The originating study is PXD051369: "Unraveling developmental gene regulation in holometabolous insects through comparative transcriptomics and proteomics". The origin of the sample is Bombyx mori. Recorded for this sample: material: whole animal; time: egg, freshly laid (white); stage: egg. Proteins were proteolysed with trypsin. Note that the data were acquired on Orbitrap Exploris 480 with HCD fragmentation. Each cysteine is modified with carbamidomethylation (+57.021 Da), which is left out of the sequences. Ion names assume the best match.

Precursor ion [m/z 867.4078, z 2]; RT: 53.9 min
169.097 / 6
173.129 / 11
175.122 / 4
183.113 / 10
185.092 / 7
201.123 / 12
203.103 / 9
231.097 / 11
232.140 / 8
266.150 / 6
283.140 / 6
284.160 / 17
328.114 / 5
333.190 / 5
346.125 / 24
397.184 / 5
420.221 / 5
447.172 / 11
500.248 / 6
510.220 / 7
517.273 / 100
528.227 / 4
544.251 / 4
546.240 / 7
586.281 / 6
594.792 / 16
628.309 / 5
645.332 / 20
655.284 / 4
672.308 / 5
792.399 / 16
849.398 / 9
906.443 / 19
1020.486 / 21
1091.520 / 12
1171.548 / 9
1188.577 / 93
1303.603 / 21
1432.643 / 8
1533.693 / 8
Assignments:
175.122 y1 +R
232.140 y2 +G
333.190 y3 +T
420.221 y4 +S
517.273 y5 +P
645.332 y6 +Q
792.399 y7 +F
906.443 y8 +N
1020.486 y9 +N
1091.520 y10 +A
1188.577 y11 +P
594.792 y11^2+
1303.603 y12 +D
1432.643 y13 +E
1533.693 y14 +T
201.123 b2 +VT
546.240 b5 +TED
500.248 y5-NH3
628.309 y6-NH3
1171.548 y11-NH3
586.281 y11-NH3^2+
183.113 b2-H2O
284.160 b3-H2O
528.227 b5-H2O
173.129 a2
169.097 int PA
185.092 int PS
203.103 int TT
231.097 int TE
283.140 int PAN
328.114 int TED-H2O
346.125 int TED
397.184 int PANN
447.172 int TTED
544.251 int PANNF
672.308 int PANNFQ
Call: VTTEDPANNFQPSTGR
Conf.: confident, 99%
Mods: none | Molecular formula: C72H112N22O28 | Theoretical neutral mass: 1732.8016 Da | Order taken from the database: V1-T2